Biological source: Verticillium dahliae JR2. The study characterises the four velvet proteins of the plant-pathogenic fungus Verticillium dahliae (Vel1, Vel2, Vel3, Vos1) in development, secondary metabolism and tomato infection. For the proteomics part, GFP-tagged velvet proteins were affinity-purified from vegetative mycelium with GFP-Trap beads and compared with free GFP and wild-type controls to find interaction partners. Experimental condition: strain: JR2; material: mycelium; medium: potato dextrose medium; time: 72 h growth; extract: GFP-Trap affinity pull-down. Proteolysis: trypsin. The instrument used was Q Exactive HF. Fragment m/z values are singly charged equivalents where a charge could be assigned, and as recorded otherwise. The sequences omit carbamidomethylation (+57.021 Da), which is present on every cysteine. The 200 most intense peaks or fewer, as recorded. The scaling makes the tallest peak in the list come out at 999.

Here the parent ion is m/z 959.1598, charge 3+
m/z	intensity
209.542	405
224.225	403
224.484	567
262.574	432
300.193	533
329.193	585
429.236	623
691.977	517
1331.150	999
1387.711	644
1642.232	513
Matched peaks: 1387.711 (y11), 300.193 (b3), 429.236 (b4)
Rank 1: SIVEISSISGTEADVGQYLFDYLLQK
Estimated probability: 0.60